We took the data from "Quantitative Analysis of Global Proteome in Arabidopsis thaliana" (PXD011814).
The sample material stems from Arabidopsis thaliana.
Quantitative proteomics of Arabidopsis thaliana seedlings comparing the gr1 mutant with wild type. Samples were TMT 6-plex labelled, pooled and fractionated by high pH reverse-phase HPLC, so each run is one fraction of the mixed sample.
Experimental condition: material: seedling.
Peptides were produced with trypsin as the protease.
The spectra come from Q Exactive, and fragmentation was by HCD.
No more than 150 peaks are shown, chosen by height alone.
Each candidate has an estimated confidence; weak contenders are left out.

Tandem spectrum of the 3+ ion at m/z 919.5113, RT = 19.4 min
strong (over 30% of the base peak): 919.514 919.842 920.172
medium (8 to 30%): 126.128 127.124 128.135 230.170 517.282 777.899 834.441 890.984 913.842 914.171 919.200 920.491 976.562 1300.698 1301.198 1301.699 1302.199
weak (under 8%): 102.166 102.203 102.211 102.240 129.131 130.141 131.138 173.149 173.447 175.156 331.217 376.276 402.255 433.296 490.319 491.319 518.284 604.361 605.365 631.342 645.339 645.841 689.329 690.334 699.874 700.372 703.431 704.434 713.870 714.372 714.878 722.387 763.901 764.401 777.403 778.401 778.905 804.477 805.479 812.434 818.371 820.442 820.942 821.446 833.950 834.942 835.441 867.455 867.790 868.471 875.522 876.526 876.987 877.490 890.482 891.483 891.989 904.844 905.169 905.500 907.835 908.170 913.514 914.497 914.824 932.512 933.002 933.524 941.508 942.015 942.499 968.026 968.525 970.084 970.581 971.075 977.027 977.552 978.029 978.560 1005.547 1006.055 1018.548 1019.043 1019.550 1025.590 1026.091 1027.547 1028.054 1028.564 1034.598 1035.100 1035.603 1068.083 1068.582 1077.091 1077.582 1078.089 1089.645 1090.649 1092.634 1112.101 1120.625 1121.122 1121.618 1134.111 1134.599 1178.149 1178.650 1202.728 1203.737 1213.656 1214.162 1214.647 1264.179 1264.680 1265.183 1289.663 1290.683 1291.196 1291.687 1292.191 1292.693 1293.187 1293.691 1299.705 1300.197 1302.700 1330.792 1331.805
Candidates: {"(tmt)-TADGDEGGK(tmt)HQLITATVNGGK(tmt)": 0.99}
Mods: a TMT 6/10/11-plex tag on the N-terminus, a TMT 6/10/11-plex tag on K9 and a TMT 6/10/11-plex tag on K21 | Precursor mass error: +1.7 ppm | Matched intensity: 76% | Backbone bonds with an ion: 17 of 20 | Order taken from the database: G4-D5, G7-K9
Peak annotations: 376.276 = y1, 433.296 = y2, 490.319 = y3, 604.361 = y4, 703.431 = y5, 804.477 = y6, 875.522 = y7, 976.562 = y8, 1089.645 = y9, 1202.728 = y10, 1330.792 = y11, 970.084 = y15++, 1034.598 = y16++, 1120.625 = y18++, 1213.656 = y20++, 331.217 = b1, 402.255 = b2, 517.282 = b3, 689.329 = b5, 818.371 = b6, 1289.663 = b9, 645.339 = b9++, 713.870 = b10++, 777.899 = b11++, 834.441 = b12++, 890.984 = b13++, 941.508 = b14++, 977.027 = b15++, 1027.547 = b16++, 1077.091 = b17++, 1134.111 = b18++, 1025.590 = y16-H2O++, 1026.091 = y16-NH3++, 933.002 = b14-NH3++, 968.026 = b15-H2O++, 1018.548 = b16-H2O++, 1019.043 = b16-NH3++, 1068.083 = b17-H2O++, 913.514 = precursor-H2O+++, 913.842 = precursor-NH3+++, 919.514 = precursor+++, 230.170 = whole tag, 126.128 = tag reporter, 127.124 = tag reporter, 128.135 = tag reporter, 129.131 = tag reporter, 130.141 = tag reporter, 131.138 = tag reporter, 491.319 = y3 13C, 518.284 = b3 13C, 605.365 = y4 13C, 645.841 = b9++ 13C, 690.334 = b5 13C, 704.434 = y5 13C, 714.372 = b10++ 13C, 714.878 = b10++ 13C2, 778.401 = b11++ 13C, 778.905 = b11++ 13C2, 805.479 = y6 13C, 834.942 = b12++ 13C, 835.441 = b12++ 13C2, 876.526 = y7 13C, 891.483 = b13++ 13C, 891.989 = b13++ 13C2, 914.171 = precursor-NH3+++ 13C, 919.842 = precursor+++ 13C, 920.172 = precursor+++ 13C2, 942.015 = b14++ 13C, 968.525 = b15-H2O++ 13C, 970.581 = y15++ 13C, 971.075 = y15++ 13C2, 1019.550 = b16-NH3++ 13C, 1028.054 = b16++ 13C, 1028.564 = b16++ 13C2, 1035.100 = y16++ 13C, 1035.603 = y16++ 13C2, 1068.582 = b17-H2O++ 13C, 1090.649 = y9 13C, 1121.122 = y18++ 13C, 1121.618 = y18++ 13C2, 1203.737 = y10 13C, 1214.162 = y20++ 13C, 1331.805 = y11 13C